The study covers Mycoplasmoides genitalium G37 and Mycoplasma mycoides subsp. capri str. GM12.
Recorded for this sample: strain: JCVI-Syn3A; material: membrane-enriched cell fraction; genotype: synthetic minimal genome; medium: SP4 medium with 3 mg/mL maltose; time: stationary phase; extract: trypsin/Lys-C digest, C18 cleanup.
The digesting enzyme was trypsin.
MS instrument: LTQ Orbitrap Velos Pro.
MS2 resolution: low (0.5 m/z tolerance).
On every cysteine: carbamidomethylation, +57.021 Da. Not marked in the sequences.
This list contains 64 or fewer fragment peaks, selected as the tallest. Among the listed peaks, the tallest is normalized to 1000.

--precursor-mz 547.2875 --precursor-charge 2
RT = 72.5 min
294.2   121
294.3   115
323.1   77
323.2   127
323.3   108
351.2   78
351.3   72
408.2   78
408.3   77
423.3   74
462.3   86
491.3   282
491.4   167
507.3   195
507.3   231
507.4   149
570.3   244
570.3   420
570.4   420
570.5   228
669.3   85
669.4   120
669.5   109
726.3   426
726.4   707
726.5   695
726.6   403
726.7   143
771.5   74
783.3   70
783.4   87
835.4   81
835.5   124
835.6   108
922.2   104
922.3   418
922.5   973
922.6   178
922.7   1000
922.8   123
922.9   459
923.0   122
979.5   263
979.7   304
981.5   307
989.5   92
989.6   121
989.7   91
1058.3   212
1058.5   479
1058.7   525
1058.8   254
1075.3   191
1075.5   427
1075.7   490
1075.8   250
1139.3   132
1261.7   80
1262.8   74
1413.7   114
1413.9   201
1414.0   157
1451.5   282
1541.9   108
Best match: NGPVGVFEFK
Reliability: 0.90
Chemical formula: C52H76N12O14; Cleavages seen: 7 of 9; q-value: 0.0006; Observed mass: 1092.560 Da; Stretches of unproven order: P3-V4, F9-K10
Assigned peaks:
294.2   121 y2
294.3   115 ?
323.1   77 ?
323.2   127 ?
323.3   108 ?
351.2   78 b4-NH3
351.3   72 ?
408.2   78 b5-NH3
408.3   77 ?
423.3   74 y3
462.3   86 ?
491.3   282 ?
491.4   167 ?
507.3   195 ?
507.3   231 b6-NH3
507.4   149 ?
570.3   244 ?
570.3   420 ?
570.4   420 y4
570.5   228 ?
669.3   85 ?
669.4   120 y5
669.5   109 ?
726.3   426 ?
726.4   707 y6
726.5   695 ?
726.6   403 ?
726.7   143 ?
771.5   74 ?
783.3   70 ?
783.4   87 b8-NH3
835.4   81 ?
835.5   124 ?
835.6   108 ?
922.2   104 ?
922.3   418 ?
922.5   973 ?
922.6   178 ?
922.7   1000 y8
922.8   123 ?
922.9   459 ?
923.0   122 ?
979.5   263 ?
979.7   304 y9
981.5   307 ?
989.5   92 ?
989.6   121 ?
989.7   91 ?
1058.3   212 ?
1058.5   479 ?
1058.7   525 ?
1058.8   254 ?
1075.3   191 ?
1075.5   427 ?
1075.7   490 ?
1075.8   250 ?
1139.3   132 ?
1261.7   80 ?
1262.8   74 ?
1413.7   114 ?
1413.9   201 ?
1414.0   157 ?
1451.5   282 ?
1541.9   108 ?